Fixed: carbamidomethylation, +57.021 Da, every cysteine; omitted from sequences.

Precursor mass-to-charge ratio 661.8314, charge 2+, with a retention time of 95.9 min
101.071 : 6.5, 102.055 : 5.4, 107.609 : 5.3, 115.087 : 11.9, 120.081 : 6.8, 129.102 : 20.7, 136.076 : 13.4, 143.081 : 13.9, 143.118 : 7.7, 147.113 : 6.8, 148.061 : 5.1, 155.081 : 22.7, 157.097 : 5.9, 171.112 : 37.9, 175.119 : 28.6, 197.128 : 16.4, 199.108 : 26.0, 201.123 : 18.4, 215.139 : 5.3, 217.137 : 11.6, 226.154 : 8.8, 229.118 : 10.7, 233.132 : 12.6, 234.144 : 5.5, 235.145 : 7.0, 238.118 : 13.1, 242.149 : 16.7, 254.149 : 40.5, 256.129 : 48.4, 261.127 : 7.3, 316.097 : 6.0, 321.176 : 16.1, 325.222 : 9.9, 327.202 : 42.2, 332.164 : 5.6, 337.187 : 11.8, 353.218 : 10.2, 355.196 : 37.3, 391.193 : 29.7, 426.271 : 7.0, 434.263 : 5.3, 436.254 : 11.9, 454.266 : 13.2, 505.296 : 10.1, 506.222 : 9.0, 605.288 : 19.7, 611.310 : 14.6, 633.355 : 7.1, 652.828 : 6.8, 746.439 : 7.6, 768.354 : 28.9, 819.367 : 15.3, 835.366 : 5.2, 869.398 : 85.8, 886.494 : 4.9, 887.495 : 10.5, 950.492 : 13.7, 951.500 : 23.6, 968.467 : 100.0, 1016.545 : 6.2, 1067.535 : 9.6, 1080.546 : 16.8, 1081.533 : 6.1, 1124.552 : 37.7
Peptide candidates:
* TPGVVTYVDSER [very high, 99%]
Mods: none
Elemental formula: C57H91N15O21
Calculated mass: 1321.6514 Da
Precursor error: -2.4 ppm
Share of listed intensity explained: 69%
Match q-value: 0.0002
Neutral mass: 1321.648 Da
Peak identities:
101.071 : 6.5 [?], 102.055 : 5.4 [imm. E], 107.609 : 5.3 [?], 115.087 : 11.9 [?], 120.081 : 6.8 [?], 129.102 : 20.7 [int(GV-CO)], 136.076 : 13.4 [imm. Y], 143.081 : 13.9 [?], 143.118 : 7.7 [?], 147.113 : 6.8 [?], 148.061 : 5.1 [?], 155.081 : 22.7 [int(PG)], 157.097 : 5.9 [int(GV)], 171.112 : 37.9 [a2], 175.119 : 28.6 [y1], 197.128 : 16.4 [?], 199.108 : 26.0 [b2], 201.123 : 18.4 [int(VT)], 215.139 : 5.3 [?], 217.137 : 11.6 [?], 226.154 : 8.8 [?], 229.118 : 10.7 [?], 233.132 : 12.6 [?], 234.144 : 5.5 [?], 235.145 : 7.0 [?], 238.118 : 13.1 [b3-H2O], 242.149 : 16.7 [?], 254.149 : 40.5 [int(PGV)], 256.129 : 48.4 [b3], 261.127 : 7.3 [?], 316.097 : 6.0 [?], 321.176 : 16.1 [?], 325.222 : 9.9 [?], 327.202 : 42.2 [a4], 332.164 : 5.6 [?], 337.187 : 11.8 [b4-H2O], 353.218 : 10.2 [int(PGVV)], 355.196 : 37.3 [b4], 391.193 : 29.7 [y3], 426.271 : 7.0 [a5], 434.263 : 5.3 [?], 436.254 : 11.9 [b5-H2O], 454.266 : 13.2 [b5], 505.296 : 10.1 [?], 506.222 : 9.0 [y4], 605.288 : 19.7 [y5], 611.310 : 14.6 [y11^2+], 633.355 : 7.1 [?], 652.828 : 6.8 [precursor-H2O^2+], 746.439 : 7.6 [?], 768.354 : 28.9 [y6], 819.367 : 15.3 [?], 835.366 : 5.2 [?], 869.398 : 85.8 [y7], 886.494 : 4.9 [?], 887.495 : 10.5 [?], 950.492 : 13.7 [?], 951.500 : 23.6 [?], 968.467 : 100.0 [y8], 1016.545 : 6.2 [?], 1067.535 : 9.6 [y9], 1080.546 : 16.8 [?], 1081.533 : 6.1 [?], 1124.552 : 37.7 [y10]
Probably mixed in: AAVEGM[+15.9949]LQALSSK, charge 2, m/z 660.84; its peaks: 143.081 b2, 147.113 y1, 234.144 y2, 242.149 b3, 321.176 y3, 434.263 y4, 505.296 y5, 633.355 y6, 746.439 y7, 950.492 y9

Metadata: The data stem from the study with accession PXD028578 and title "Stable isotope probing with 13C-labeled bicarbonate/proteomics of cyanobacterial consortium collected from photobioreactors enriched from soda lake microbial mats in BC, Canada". Organism: Phormidium sp. OSCR. Sample conditions: material: cell pellet; treatment: 13C-bicarbonate (2% 13C); setting: stirred photobioreactor, 16:8 h light:dark. For digestion, trypsin was used. The fragmentation method was HCD, and the measurements were made on Q Exactive.